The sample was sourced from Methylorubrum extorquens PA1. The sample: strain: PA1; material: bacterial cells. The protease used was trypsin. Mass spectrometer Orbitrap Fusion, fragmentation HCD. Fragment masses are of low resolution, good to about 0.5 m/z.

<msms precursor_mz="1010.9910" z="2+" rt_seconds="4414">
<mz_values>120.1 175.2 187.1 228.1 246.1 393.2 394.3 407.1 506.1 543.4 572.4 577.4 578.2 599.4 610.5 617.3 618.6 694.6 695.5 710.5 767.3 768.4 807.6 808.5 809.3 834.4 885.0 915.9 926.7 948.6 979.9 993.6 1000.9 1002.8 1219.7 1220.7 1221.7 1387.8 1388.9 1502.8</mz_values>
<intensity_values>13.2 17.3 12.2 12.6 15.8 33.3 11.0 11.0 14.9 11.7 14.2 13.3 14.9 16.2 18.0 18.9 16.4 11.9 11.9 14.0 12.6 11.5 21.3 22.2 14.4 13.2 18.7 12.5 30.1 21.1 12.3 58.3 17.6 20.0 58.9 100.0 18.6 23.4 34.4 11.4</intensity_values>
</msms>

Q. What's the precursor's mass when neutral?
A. By the relation M = (m/z − 1.00728) × 2, M is 2019.967 Da.

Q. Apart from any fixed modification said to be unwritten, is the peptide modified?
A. None.

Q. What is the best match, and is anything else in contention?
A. FNGSNGGPAPESVTEAIFAR
ID confidence: almost certain
Could also be: none

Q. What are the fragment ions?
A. 175.2 y1 | 228.1 y2-H2O | 246.1 y2 | 393.2 y3 | 394.3 y3 M+1 | 577.4 y5 or b6 | 610.5 y11^2+ | 617.3 b7-NH3 | 694.6 y13^2+ | 807.6 y7 | 808.5 y16^2+ | 993.6 y9 | 1002.8 p-NH3^2+ | 1219.7 y11 | 1387.8 y13

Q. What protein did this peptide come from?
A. phosphoglucomutase (alpha-D-glucose-1,6-bisphosphate-dependent) (KEC54_16130, A0AAX3WD20), residues 127 to 146 (not unique: other genes encoding it, 1).

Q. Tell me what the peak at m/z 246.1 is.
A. m/z 246.1 represents y2, namely the last 2 residues (AR), charge 1+.

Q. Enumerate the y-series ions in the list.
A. y1, y2, y3, y7, y9, y11, y13 and y16.